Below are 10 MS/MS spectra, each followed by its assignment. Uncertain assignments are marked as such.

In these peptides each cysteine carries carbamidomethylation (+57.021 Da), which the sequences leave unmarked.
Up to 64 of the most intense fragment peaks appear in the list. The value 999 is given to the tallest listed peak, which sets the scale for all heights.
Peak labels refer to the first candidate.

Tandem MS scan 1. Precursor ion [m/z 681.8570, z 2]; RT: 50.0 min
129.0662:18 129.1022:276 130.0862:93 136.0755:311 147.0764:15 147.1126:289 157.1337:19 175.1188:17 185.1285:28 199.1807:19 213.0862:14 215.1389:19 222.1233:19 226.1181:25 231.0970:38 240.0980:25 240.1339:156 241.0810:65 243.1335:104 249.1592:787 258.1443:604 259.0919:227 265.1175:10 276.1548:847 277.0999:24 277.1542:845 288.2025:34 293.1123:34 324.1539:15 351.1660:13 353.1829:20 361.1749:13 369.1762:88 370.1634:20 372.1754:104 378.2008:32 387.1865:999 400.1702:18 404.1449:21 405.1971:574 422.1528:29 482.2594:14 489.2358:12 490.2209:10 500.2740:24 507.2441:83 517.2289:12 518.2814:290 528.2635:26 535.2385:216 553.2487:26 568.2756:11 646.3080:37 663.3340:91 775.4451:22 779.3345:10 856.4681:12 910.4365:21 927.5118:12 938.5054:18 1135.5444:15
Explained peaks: 129.1022 y1-H2O | 130.0862 y1-NH3 | 147.1126 y1 | 240.0980 b2-H2O | 241.0810 b2-NH3 | 353.1829 b3-H2O | 927.5118 y9-CH4SO
Matches:
1) EQLAAM(+15.99)IEEALK at M+1, 0.25
2) something unlisted, 0.75

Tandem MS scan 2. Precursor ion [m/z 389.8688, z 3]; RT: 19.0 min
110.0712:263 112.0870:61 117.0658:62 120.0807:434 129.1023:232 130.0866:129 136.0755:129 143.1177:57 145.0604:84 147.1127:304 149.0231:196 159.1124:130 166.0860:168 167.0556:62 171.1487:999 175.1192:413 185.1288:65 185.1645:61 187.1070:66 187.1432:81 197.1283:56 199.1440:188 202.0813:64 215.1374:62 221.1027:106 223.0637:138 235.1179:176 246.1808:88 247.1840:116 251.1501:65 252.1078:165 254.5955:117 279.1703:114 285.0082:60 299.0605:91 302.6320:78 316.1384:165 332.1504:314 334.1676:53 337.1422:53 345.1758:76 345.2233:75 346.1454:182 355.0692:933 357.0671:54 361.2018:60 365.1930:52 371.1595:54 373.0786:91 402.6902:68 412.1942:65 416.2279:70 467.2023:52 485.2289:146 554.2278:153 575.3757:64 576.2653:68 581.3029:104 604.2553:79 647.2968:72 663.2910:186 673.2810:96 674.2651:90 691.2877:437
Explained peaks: 110.0712 immonium H | 120.0807 immonium F | 166.0860 y1 | 171.1487 a2 | 199.1440 b2 | 202.0813 internal SGG | 279.1703 y2 | 334.1676 y5++ | 365.1930 internal NHL | 416.2279 y3 | 485.2289 y9++
Matches:
1) VVSGGTHNHLF, 0.70
2) something unlisted, 0.30

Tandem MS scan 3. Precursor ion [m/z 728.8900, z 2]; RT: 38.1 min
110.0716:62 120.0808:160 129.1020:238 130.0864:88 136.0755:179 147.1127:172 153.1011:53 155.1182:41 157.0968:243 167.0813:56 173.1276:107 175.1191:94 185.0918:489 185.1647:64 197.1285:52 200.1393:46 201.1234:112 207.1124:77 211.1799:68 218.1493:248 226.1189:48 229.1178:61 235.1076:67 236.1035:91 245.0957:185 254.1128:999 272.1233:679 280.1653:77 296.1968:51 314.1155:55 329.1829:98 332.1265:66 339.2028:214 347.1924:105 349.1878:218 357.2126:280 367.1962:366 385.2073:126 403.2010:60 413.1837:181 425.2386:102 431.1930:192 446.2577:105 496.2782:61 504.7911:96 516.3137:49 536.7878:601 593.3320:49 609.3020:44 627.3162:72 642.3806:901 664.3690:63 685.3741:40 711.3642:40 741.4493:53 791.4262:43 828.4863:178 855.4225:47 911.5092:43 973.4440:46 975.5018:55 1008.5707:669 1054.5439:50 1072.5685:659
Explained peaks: 129.1020 y1-H2O | 130.0864 y1-NH3 | 147.1127 y1 | 157.0968 a2 | 167.0813 b2-H2O | 185.0918 b2 | 197.1285 internal VP | 200.1393 y2-H2O | 201.1234 y2-NH3 | 218.1493 y2 | 229.1178 internal VE | 245.0957 internal PM(+15.99) | 254.1128 b3-H2O | 272.1233 b3 | 296.1968 internal VPV | 314.1155 internal PM(+15.99)S-H2O | 329.1829 y3-H2O | 332.1265 internal PM(+15.99)S | 347.1924 y3 | 357.2126 a4 | 367.1962 b4-H2O | 385.2073 b4 | 425.2386 internal PVVE | 431.1930 internal PM(+15.99)SV | 446.2577 y4 | 496.2782 internal PVVEA | 504.7911 y10-CH4SO++ | 536.7878 y10++ | 593.3320 y11++ | 627.3162 internal PM(+15.99)SVPV | 642.3806 y6 | 685.3741 y13++ | 741.4493 y7 | 828.4863 y8 | 1008.5707 y10-CH4SO | 1072.5685 y10
Matches:
1) SPSLPM(+15.99)SVPVVEAK, 0.98
Formula: C64H109N15O21S
Calculated mass: 1455.7643 Da
Precursor mass error: +0.8 ppm

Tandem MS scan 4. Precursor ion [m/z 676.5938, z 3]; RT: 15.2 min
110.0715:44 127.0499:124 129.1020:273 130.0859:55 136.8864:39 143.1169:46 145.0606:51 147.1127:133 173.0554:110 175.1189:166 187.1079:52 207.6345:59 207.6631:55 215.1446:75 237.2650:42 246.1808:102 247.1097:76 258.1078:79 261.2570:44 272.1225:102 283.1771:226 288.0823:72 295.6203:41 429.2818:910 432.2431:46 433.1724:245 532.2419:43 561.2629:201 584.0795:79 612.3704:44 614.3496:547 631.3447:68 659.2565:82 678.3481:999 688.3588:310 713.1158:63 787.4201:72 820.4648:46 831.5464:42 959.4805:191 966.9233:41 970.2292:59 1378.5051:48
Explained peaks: 129.1020 y1-H2O | 130.0859 y1-NH3 | 145.0606 a2 | 147.1127 y1 | 173.0554 b2 | 215.1446 y4++ | 258.1078 internal GEA | 272.1225 internal VGD | 283.1771 internal PGK | 288.0823 b3 | 429.2818 y4 | 584.0795 b5 | 631.3447 y6 | 688.3588 y7 | 713.1158 b6 | 959.4805 y10 | 970.2292 b9
Matches:
1) GDDQDEGEAVGDVGSDPGKK with an iron(III) ion in place of three protons (+52.911 Da) (unlocalised), 0.90
Source protein: N-acetyltransferase domain-containing protein (BJF96_g2647, A0A2J8CBJ6)

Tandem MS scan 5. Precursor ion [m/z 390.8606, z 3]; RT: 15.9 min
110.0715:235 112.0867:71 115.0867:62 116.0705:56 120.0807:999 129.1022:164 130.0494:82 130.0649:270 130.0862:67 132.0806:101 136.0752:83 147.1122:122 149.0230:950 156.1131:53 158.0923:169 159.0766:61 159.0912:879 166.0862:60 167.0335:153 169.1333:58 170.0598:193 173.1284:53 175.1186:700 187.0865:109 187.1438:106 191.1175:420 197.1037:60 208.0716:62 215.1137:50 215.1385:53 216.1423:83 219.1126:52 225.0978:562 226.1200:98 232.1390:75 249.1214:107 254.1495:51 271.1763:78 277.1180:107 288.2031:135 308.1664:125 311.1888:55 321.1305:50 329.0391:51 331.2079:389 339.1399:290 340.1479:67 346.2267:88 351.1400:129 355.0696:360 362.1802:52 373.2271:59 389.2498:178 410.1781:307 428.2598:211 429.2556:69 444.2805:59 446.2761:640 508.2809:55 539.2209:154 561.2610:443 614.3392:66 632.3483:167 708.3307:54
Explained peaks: 110.0715 immonium H | 112.0867 immonium R-NH3 | 158.0923 y1-NH3 | 159.0766 internal GT | 159.0912 immonium W | 175.1186 y1 | 187.1438 internal TI-CO | 197.1037 a2 | 215.1385 internal TI | 225.0978 b2 | 271.1763 y2-NH3 | 288.2031 y2 | 308.1664 y5-NH3++ | 321.1305 b3-H2O | 339.1399 b3 | 389.2498 y3 | 410.1781 b4 | 428.2598 y4-H2O | 446.2761 y4 | 539.2209 b5 | 614.3392 y5-H2O | 632.3483 y5
Matches:
1) SHNAEWGTIR, 0.50
2) SHNAEWGTLR, 0.50
Mass alone cannot separate the I and L versions.

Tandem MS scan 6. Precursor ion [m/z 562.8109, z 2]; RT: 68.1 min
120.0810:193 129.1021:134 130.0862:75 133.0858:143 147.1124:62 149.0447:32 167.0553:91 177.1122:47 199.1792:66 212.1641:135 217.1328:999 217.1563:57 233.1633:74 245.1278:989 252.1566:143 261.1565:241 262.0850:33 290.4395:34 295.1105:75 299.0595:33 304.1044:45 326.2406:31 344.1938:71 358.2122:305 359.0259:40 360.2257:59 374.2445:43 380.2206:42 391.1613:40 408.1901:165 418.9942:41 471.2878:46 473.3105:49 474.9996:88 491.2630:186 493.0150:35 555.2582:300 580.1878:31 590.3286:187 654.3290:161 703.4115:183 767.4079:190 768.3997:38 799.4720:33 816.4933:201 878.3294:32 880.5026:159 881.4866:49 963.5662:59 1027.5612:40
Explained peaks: 120.0810 immonium F | 129.1021 y1-H2O | 130.0862 y1-NH3 | 147.1124 y1 | 217.1328 a2 | 245.1278 b2 | 261.1565 y2 | 262.0850 internal M(+15.99)N | 295.1105 internal FM(+15.99) | 326.2406 internal IIV | 344.1938 y3-CH4SO | 358.2122 b3 | 360.2257 internal IVF | 374.2445 internal FII | 391.1613 y3-NH3 | 408.1901 y3 | 473.3105 internal FIIV | 491.2630 y4-CH4SO | 555.2582 y4 | 590.3286 y5-CH4SO | 654.3290 y5 | 703.4115 y6-CH4SO | 767.4079 y6 | 816.4933 y7-CH4SO | 880.5026 y7 | 963.5662 y8-CH4SO | 1027.5612 y8
Matches:
1) PFIIVFM(+15.99)NK, 0.99
Formula: C55H85N11O12S
Calculated mass: 1123.6100 Da
Precursor mass error: -2.4 ppm
Termini: one end was not made by the enzyme

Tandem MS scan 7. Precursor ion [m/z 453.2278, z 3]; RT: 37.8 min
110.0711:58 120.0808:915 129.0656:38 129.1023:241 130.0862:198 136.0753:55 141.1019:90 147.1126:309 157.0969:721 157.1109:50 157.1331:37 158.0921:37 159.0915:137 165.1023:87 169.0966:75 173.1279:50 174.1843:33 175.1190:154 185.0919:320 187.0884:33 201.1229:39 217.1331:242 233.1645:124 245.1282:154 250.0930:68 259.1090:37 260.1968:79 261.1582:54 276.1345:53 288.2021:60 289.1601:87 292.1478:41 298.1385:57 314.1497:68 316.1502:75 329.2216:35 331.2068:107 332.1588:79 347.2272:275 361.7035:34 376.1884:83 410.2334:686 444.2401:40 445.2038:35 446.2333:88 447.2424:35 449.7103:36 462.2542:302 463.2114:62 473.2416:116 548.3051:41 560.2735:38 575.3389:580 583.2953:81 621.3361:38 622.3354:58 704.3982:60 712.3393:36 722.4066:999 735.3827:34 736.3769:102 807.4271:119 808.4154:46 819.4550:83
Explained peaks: 110.0711 immonium H | 120.0808 immonium F | 158.0921 y1-NH3 | 159.0915 immonium W | 175.1190 y1 | 259.1090 b2-NH3 | 276.1345 b2 | 292.1478 y5++ | 331.2068 y3 | 446.2333 y4 | 449.7103 y7++ | 583.2953 y5 | 712.3393 y6
Matches:
1) FQLAWEHN(+0.98)GVR, 0.90
Formula: C62H88N18O17
Calculated mass: 1356.6575 Da
Precursor mass error: +3.0 ppm

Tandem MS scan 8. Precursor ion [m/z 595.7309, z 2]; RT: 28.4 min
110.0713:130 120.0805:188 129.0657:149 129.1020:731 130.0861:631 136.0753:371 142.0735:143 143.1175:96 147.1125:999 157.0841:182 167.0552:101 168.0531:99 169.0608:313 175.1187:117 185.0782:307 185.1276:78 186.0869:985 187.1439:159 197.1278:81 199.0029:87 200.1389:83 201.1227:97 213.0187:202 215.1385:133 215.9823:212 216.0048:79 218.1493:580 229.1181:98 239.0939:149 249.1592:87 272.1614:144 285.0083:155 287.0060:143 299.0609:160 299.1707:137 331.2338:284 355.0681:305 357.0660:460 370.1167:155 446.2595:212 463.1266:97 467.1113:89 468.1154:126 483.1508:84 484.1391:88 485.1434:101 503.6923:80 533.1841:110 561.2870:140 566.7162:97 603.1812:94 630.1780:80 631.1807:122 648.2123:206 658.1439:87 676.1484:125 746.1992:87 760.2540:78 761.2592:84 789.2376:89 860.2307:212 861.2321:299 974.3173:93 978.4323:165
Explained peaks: 129.1020 y1-H2O | 130.0861 y1-NH3 | 136.0753 immonium Y | 147.1125 y1 | 169.0608 b2-NH3 | 185.1276 internal LA | 186.0869 b2 | 200.1389 y2-H2O | 201.1227 y2-NH3 | 218.1493 y2 | 229.1181 internal DL | 299.1707 b3 | 331.2338 y3 | 446.2595 y4 | 467.1113 b4 | 561.2870 y5 | 630.1780 b5 | 860.2307 b7
Matches:
1) GQIDYDDLAK + an iron(III) ion in place of three protons (+52.911 Da) (site open), 0.90

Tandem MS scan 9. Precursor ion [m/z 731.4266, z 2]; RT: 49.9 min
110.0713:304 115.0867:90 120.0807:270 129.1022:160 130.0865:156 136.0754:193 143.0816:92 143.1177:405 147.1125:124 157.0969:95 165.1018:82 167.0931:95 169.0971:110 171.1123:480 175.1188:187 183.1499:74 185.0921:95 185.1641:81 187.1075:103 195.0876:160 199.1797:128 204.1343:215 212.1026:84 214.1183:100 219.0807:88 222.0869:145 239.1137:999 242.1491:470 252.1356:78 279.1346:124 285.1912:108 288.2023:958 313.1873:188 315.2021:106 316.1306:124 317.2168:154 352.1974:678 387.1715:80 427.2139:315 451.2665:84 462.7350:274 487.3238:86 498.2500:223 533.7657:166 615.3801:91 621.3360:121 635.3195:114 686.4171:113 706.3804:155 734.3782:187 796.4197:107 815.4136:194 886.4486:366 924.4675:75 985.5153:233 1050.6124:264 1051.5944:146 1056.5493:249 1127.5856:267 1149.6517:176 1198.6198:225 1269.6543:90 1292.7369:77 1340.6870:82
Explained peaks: 129.1022 y1-H2O | 130.0865 y1-NH3 | 143.1177 a2 | 147.1125 y1 | 171.1123 b2 | 187.1075 y2-NH3 | 204.1343 y2 | 242.1491 b3 | 285.1912 a4 | 313.1873 b4 | 317.2168 y3 | 487.3238 y5 | 615.3801 y6 | 686.4171 y7 | 1149.6517 y12
Matches:
1) AVAAVN(-17.03)GPIAQAVLGK, 0.70
2) something unlisted, 0.30

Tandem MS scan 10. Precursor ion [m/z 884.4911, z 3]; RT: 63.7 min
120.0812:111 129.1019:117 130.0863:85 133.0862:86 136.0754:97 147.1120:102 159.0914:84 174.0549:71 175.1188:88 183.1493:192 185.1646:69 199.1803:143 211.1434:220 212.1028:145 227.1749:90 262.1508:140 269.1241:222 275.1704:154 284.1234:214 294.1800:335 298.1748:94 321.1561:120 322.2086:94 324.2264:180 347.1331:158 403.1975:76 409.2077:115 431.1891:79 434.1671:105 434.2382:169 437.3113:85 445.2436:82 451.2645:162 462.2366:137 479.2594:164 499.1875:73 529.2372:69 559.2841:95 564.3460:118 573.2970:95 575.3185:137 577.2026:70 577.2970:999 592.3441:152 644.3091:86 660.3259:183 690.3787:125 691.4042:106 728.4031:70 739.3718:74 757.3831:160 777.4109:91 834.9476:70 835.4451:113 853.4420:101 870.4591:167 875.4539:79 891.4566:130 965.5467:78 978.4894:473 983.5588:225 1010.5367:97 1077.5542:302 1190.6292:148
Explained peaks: 120.0812 immonium F | 129.1019 y1-H2O | 130.0863 y1-NH3 | 147.1120 y1 | 159.0914 immonium W | 183.1493 internal PL-CO | 199.1803 a2 | 211.1434 internal PL | 212.1028 internal PN | 227.1749 b2 | 269.1241 internal PNG | 284.1234 internal PAD | 294.1800 y2 | 298.1748 internal SPL | 324.2264 internal PLI | 347.1331 internal W(+31.99)Q | 409.2077 y3 | 431.1891 internal PADF | 434.1671 internal W(+31.99)QS | 445.2436 b3 | 462.2366 y4-H2O | 479.2594 internal PNGPI | 559.2841 y5-H2O | 573.2970 b4 | 577.2970 y5 | 592.3441 internal PLIPNG | 660.3259 b5 | 690.3787 y6 | 739.3718 b6-H2O | 757.3831 b6 | 777.4109 y7 | 834.9476 y16++ | 835.4451 y16++ isotope | 853.4420 b7-NH3 | 870.4591 b7 | 891.4566 y8 | 965.5467 b8-H2O | 978.4894 y9 | 983.5588 b8 | 1077.5542 y10 | 1190.6292 y11
Matches:
1) IIW(+31.99)QSPLIPNGPILVSNSLPADFK, 0.90
Formula: C124H195N29O35
Calculated mass: 2650.4370 Da
Precursor mass error: +5.4 ppm

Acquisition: Digestion protease: trypsin. Acquisition details: instrument Q Exactive, fragmentation HCD.